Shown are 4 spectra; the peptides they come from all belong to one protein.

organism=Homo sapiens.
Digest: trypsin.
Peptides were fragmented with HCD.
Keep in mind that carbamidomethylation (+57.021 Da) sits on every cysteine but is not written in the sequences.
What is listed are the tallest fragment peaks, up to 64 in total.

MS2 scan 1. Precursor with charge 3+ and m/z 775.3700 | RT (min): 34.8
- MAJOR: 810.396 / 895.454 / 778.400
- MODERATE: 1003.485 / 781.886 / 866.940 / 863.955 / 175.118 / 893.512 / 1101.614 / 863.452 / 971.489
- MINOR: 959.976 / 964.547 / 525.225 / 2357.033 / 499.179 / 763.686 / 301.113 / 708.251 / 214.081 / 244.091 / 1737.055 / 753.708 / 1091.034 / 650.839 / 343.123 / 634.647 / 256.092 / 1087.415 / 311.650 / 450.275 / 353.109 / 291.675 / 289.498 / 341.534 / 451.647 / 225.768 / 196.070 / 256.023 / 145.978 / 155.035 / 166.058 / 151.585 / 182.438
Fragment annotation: 175.118 y1 +R, 450.275 y3 +FK, 893.512 y8, 964.547 y9 +A, 1101.614 y10 +H, 781.886 y14^2, 810.396 y15^2 +G, 866.940 y16^2 +L, 895.454 y17^2 +G, 959.976 y18^2 +E, 1003.485 y19^2 +S, 778.400 y15-64^2, 863.452 y17-64^2, 971.489 y19-64^2, 214.081 b3-18, 301.113 b4-18
Best candidate: GSSSSEGLGAQM[Oxidation]DHAGTVSVFKR (99%)

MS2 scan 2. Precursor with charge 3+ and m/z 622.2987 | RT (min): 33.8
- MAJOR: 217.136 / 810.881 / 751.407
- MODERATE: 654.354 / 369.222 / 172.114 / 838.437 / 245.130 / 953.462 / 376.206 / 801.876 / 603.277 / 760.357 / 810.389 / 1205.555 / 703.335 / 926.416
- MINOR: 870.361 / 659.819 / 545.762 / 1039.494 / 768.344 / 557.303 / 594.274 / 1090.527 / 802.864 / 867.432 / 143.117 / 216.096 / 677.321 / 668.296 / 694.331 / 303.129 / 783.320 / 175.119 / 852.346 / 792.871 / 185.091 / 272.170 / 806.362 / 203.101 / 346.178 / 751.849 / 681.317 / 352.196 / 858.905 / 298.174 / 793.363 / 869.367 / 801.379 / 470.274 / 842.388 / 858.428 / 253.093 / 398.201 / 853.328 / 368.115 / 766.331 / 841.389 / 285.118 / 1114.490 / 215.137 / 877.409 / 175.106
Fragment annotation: 175.119 y1 +R, 272.170 y2 +P, 369.222 y3 +P, 470.274 y4 +T, 557.303 y5 +S, 654.354 y6 +P, 751.407 y7 +P, 376.206 y7^2, 838.437 y8 +S, 953.462 y9 +D, 1090.527 y10 +H, 545.762 y10^2, 1205.555 y11 +N[Deamidated], 603.277 y11^2, 659.819 y12^2 +L, 703.335 y13^2 +S, 760.357 y14^2 +N, 810.881 y15^2 +T, 245.130 b2 +MI, 346.178 b3 +T, 352.196 y3-17, 594.274 y11-18^2, 694.331 y13-18^2, 751.849 y14-17^2, 801.876 y15-18^2, 858.905 y16-17^2, 217.136 a2, 185.091 SP internal, 215.137 IT internal, 216.096 TN internal, 253.093 N[Deamidated]H internal, 285.118 TNS-18 internal, 303.129 TNS internal, 368.115 N[Deamidated]HD internal
Best candidate: MITNSLN[Deamidated]HDSPPSTPPR (99%)

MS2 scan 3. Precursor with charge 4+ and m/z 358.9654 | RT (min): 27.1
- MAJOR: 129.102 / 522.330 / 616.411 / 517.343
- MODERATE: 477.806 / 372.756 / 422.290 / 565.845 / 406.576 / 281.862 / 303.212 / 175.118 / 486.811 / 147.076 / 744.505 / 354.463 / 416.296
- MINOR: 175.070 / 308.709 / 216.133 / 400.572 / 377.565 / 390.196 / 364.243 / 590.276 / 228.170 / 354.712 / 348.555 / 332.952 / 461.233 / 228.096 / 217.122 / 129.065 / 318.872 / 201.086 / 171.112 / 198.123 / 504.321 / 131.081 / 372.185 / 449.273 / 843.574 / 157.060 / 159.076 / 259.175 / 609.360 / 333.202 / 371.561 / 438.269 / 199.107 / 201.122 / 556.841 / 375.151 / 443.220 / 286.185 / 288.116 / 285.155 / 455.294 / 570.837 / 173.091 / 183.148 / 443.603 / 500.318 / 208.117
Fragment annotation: 175.118 y1 +R, 303.212 y2 +K, 416.296 y3 +I, 517.343 y4 +T, 259.175 y4^2, 616.411 y5 +V, 308.709 y5^2, 744.505 y6 +K, 372.756 y6^2, 843.574 y7 +V, 422.290 y7^2, 281.862 y7^3, 486.811 y8^2 +E, 522.330 y9^2 +A, 348.555 y9^3, 565.845 y10^2 +S, 377.565 y10^3, 609.360 y11^2 +S, 406.576 y11^3, 449.273 y12^3 +K, 216.133 b2 +SK, 390.196 b4 +SS, 461.233 b5 +A, 590.276 b6 +E, 286.185 y2-17, 500.318 y4-17, 364.243 y6-17^2, 477.806 y8-18^2, 556.841 y10-18^2, 198.123 b2-18, 199.107 b2-17, 285.155 b3-18, 372.185 b4-18, 443.220 b5-18, 354.463 precursor-18^4, 354.712 precursor-17^4, 131.081 SA-28 internal, 147.076 SS-28 internal, 157.060 SS-18 internal, 159.076 SA internal, 173.091 AE-28 internal, 175.070 SS internal, 201.086 AE internal, 201.122 VT internal, 228.170 VK internal, 288.116 SAE internal, 375.151 SSAE internal
Best candidate: SKSSAEVKVTIKR (99%)

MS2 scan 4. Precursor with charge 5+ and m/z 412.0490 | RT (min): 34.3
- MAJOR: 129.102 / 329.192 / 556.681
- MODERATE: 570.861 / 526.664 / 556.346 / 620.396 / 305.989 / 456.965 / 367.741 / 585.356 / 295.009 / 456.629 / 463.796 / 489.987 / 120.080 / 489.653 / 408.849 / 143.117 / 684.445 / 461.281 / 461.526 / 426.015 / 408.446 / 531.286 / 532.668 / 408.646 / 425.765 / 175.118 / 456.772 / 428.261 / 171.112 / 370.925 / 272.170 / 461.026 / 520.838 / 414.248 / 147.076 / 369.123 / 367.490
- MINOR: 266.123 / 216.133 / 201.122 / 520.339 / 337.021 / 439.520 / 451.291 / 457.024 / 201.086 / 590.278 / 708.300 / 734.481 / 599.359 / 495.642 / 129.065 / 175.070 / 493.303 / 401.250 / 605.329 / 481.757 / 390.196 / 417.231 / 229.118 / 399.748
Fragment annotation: 175.118 y1 +R, 272.170 y2 +P, 329.192 y3 +G, 428.261 y4 +V, 399.748 y7^2 +RTL, 463.796 y8^2 +K, 520.339 y9^2 +I, 570.861 y10^2 +T, 620.396 y11^2 +V, 684.445 y12^2 +K, 456.629 y12^3, 489.653 y13^3 +V, 532.668 y14^3 +E, 556.346 y15^3 +A, 585.356 y16^3 +S, 216.133 b2 +SK, 390.196 b4 +SS, 590.278 b6 +AE, 408.446 precursor-18^5, 408.646 precursor-17^5, 408.849 precursor-17^5+i, 456.965 y12^3+i, 489.987 y13^3+i, 520.838 y9^2+i, 556.681 y15^3+i
Best candidate: SKSSAEVKVTIKRTLVGPR (99%)

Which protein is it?
Uncharacterized protein C19orf47 (C19orf47, Q8N9M1).

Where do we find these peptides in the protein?
MITNSLNHDSPPSTPPR (142-158), SKSSAEVKVTIKR (375-387), SKSSAEVKVTIKRTLVGPR (375-393), GSSSSEGLGAQMDHAGTVSVFKR (394-416).

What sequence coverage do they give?
14% (59 of 422 residues).